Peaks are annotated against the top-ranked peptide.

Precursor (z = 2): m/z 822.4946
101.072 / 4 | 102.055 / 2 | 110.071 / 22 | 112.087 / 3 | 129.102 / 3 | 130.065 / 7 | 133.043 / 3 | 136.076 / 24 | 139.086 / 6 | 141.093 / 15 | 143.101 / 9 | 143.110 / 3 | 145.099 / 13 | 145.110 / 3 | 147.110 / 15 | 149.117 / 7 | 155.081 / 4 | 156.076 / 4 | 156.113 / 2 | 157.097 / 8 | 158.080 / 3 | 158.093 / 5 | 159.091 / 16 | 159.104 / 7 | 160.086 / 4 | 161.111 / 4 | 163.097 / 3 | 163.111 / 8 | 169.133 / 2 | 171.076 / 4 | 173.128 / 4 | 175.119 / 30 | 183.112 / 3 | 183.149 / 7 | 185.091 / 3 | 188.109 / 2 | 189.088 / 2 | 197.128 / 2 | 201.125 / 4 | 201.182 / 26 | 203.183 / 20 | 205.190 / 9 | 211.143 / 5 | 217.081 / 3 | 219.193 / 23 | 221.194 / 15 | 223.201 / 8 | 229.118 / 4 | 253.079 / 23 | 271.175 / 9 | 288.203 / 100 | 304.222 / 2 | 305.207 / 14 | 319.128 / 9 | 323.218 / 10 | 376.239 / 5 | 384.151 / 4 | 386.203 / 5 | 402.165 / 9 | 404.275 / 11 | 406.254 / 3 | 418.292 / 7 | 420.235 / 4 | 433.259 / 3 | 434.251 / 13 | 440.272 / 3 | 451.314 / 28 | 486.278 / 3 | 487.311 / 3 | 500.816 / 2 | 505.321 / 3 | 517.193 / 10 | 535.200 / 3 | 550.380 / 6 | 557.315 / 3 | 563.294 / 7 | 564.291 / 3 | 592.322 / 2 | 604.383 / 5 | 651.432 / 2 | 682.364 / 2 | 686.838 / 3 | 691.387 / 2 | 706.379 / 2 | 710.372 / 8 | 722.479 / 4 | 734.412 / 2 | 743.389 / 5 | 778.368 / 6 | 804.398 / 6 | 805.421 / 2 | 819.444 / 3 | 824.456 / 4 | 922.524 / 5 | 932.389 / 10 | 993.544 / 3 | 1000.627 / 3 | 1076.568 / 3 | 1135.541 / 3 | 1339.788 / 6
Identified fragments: y1 +K(itraq8) at 451.314; y2 +V at 550.380; y3 +T at 651.432; y4 +A at 722.479; b1 +(itraq8)-E at 434.251; b2 +E at 563.294; b3 +F at 710.372; b5 +LV at 922.524; b6 +A at 993.544; b4-H2O at 805.421; b7-H2O at 1076.568; a1 at 406.254; a3 at 682.364; immonium E at 102.055
Possible sequences:
- (itraq8)-EEFLVATVK(itraq8), high
Precursor error: -0.5 ppm
Share of listed intensity explained: 11%
Backbone bonds with an ion: 7 of 8
Protein match: Peptidase M28 domain-containing protein (C7M84_012066, A0A423SZU1)
Location: 347-355
Taxon: Penaeus vannamei
Neutral mass: 1642.975 Da

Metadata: The sample comes from Penaeus vannamei. Experimental condition: material: hepatopancreas; treatment: white spot syndrome virus infection; time: 12 h post infection. The digesting enzyme was trypsin. These spectra were measured on Q Exactive HF.